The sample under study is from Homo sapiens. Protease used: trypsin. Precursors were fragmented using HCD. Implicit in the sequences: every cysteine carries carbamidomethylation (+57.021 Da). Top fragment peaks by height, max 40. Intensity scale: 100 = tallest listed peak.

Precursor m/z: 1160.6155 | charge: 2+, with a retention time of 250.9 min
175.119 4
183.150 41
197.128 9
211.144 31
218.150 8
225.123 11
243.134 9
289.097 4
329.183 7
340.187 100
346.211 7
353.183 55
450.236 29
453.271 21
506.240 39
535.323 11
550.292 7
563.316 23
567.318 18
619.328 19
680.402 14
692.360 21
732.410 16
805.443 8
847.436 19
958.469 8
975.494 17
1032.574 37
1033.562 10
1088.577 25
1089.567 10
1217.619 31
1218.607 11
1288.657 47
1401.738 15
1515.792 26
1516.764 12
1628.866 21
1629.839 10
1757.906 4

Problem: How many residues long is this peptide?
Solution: 20 residues in total.

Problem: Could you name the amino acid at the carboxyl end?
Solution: K = lysine.

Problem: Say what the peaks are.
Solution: 218.15 is y2 +AK, 346.21 is y3 +Q, 506.24 is y4 +C, 619.33 is y5 +L, 732.41 is y6 +L, 847.44 is y7 +D, 975.49 is y8 +Q, 1088.58 is y9 +L, 1217.62 is y10 +E, 1288.66 is y11 +A, 1401.74 is y12 +L, 1515.79 is y13 +N, 1628.87 is y14 +L, 1757.91 is y15 +E, 225.12 is b2 +[Gln->pyro-Glu]-QI, 353.18 is b3 +Q, 450.24 is b4 +P, 563.32 is b5 +L, 692.36 is b6 +E, 805.44 is b7 +L, 1032.57 is b9 +NL, 329.18 is y3-17, 958.47 is y8-17, 197.13 is a2, 535.32 is a5, 183.15 is internal PL-28, 211.14 is internal PL, 243.13 is internal LE, 289.10 is internal CQ, 340.19 is internal PLE, 453.27 is internal PLEL, 567.32 is internal PLELN, 680.40 is internal PLELNL

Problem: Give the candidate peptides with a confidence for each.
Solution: [Gln->pyro-Glu]-QIQPLELNLAELQDLLCQAK - 99%

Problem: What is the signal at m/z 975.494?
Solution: The peak at m/z 975.494 is assigned to y8, which represents the last 8 residues (QDLLCQAK), charge 1+.

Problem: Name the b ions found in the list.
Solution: b2, b3, b4, b5, b6, b7 and b9.

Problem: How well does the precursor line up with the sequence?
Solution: Theoretical m/z = 1160.6145, thus error = +0.9 ppm.